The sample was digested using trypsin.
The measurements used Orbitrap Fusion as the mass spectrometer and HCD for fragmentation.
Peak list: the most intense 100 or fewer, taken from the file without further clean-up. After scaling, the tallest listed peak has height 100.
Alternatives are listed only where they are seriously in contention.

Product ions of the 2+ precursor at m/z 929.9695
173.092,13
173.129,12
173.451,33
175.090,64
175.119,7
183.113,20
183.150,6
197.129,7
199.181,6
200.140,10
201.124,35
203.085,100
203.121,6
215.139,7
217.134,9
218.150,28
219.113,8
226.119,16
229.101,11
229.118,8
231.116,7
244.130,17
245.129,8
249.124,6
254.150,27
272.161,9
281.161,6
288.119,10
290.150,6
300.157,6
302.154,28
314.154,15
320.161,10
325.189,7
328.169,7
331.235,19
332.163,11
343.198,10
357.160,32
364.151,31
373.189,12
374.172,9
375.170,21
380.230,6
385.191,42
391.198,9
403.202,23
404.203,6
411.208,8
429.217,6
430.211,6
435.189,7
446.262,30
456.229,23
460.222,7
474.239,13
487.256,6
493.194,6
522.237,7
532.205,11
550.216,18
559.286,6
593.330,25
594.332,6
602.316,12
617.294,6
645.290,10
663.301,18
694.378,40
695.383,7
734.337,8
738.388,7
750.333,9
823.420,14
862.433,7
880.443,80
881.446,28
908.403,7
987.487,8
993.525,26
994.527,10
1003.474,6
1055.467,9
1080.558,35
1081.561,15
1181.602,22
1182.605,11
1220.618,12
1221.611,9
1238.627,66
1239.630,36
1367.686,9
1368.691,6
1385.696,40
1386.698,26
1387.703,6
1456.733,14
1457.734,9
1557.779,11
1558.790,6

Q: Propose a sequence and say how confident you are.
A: AMVTAFGTSIGETFDIAK - very high, 99%

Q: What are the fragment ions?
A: 203.085 b2, 880.443 y8, 1238.627 y12, 175.090 a2, 385.191 b4-H2O, 1385.696 y13, 694.378 y6, 1239.630 y12 M+1, 1080.558 y10, 201.124 y2-NH3, 364.151 internal TFD, 446.262 y4, 881.446 y8 M+1, 302.154 b3, 218.150 y2, 254.150 internal VTA-H2O, 993.525 y9, 1386.698 y13 M+1, 593.330 y5, 403.202 b4, 456.229 b5-H2O, 1181.602 y11, 331.235 y3, 1081.561 y10 M+1, 314.154 internal MVT-H2O, 1456.733 y14, 823.420 y7, 474.239 b5, 173.092 internal TA, 1220.618 y12-H2O, 1182.605 y11 M+1, 332.163 internal MVT, 1557.779 y15, 320.161 internal TAF, 200.140 y2-H2O, 994.527 y9 M+1, 288.119 internal GET, 1457.734 y14 M+1, 1367.686 y13-H2O, 1221.611 y12-H2O M+1, 272.161 internal VTA, 219.113 internal AF, 229.118 internal DI, 435.189 internal GETF, 862.433 y8-H2O, 695.383 y6 M+1, 231.116 internal MV, 594.332 y5 M+1, 404.203 b4 M+1, 249.124 internal TF, 300.157 internal IGE, 493.194 internal ETFD, 1558.790 y15 M+1, 1368.691 y13-H2O M+1, 1387.703 y13 M+2, 203.121 internal MV-CO

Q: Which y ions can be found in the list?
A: y2, y3, y4, y5, y6, y7, y8, y9, y10, y11, y12, y13, y14 and y15.